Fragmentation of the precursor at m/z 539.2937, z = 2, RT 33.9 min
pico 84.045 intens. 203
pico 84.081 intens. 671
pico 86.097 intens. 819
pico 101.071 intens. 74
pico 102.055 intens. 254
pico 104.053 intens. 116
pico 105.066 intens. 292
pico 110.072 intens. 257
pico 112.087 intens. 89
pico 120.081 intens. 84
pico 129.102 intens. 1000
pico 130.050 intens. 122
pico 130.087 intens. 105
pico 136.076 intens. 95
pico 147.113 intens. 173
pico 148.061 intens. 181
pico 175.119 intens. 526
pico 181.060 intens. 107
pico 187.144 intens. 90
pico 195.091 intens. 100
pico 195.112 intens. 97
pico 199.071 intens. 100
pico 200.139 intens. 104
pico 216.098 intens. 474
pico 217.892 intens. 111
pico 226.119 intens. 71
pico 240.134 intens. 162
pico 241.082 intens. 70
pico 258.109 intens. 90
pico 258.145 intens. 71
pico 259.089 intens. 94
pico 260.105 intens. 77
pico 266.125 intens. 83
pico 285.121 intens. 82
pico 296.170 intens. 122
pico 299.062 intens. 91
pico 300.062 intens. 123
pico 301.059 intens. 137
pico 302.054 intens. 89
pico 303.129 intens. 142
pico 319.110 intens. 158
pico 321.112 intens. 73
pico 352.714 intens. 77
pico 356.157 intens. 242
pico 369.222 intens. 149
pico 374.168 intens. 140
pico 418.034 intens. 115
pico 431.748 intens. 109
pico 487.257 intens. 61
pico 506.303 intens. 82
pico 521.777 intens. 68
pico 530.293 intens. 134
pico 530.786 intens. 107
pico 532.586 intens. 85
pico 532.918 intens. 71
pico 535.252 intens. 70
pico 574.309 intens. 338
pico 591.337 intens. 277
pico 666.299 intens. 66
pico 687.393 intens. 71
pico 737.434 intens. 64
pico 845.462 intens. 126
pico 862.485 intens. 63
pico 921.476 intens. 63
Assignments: 86.097 = Imm-L/I, 175.119 = y1+, 216.098 = b2+, 574.309 = y4-NH3+, 591.337 = y4+, 356.157 = b4-H2O+, 84.045 = Imm-Q-NH3, 303.129 = b3+, 374.168 = b4+, 530.293 = p-H2O++, 845.462 = y7-NH3+, 296.170 = y4++, 431.748 = y7++, 530.786 = p-NH3++, 199.071 = b2-NH3+, 136.076 = Imm-Y, 112.087 = Imm-R-NH3, 285.121 = b3-H2O+, 352.714 = y5++, 101.071 = Imm-Q, 687.393 = y5-NH3+, 862.485 = y7+, 487.257 = b5+
Putative IDs: {"SQSALPYRR": "98%"}
Molecular formula: C46H76N16O14; Precursor error: +0.1 ppm; Intensity explained: 42%; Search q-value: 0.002; Protein's organism: Mus musculus; Observed mass: 1076.573 Da; Termini: one end was not made by the enzyme; Residues the ladder does not order: S1-Q2, P6-R8

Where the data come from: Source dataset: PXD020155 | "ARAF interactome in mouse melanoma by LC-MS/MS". This sample is of Mus musculus origin. Conditions of this sample: strain: NRAS-mutated mouse melanoma cells; material: cultured melanoma cells; medium: HAM F-12 with 10% fetal bovine serum; extract: anti-ARAF immunoprecipitation, on-bead tryptic digest. Digestion was done with trypsin. For these measurements the instrument was Q Exactive HF-X and fragmentation was done by HCD.